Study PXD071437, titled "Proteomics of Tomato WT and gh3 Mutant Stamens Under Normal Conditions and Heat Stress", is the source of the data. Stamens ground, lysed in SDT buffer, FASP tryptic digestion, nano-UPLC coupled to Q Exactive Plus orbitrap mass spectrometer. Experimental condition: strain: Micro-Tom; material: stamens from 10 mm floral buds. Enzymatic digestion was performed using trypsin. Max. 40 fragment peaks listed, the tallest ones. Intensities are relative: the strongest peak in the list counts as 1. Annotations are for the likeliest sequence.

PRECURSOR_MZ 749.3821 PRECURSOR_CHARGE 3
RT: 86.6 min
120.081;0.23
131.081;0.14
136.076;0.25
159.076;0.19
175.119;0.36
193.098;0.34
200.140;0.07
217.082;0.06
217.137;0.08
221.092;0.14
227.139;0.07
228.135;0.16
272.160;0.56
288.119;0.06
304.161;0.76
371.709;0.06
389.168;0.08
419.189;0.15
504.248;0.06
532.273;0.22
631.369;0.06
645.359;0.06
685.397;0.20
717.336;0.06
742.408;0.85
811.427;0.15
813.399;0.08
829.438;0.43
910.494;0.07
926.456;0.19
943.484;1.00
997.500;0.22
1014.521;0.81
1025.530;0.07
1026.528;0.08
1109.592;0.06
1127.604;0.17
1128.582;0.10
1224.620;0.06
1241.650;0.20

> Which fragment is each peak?
175.119: y1, 304.161: y2, 419.189: y3, 532.273: y4, 645.359: y5, 742.408: y6, 371.709: y6++, 829.438: y7, 943.484: y8, 1014.521: y9, 1127.604: y10, 1241.650: y11, 159.076: b2, 272.160: b3, 504.248: b5, 811.427: y7-H2O, 926.456: y8-NH3, 997.500: y9-NH3, 1109.592: y10-H2O, 1224.620: y11-NH3, 131.081: a2, 200.140: int. LN-CO, 217.082: int. DT, 228.135: int. LN, 288.119: int. TAD, 389.168: int. TTAD

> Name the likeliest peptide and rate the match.
SAIMTTADTLNLANSPILDER (prob. 99%)

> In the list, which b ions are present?
b2, b3 and b5.

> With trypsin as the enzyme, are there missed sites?
No site was missed.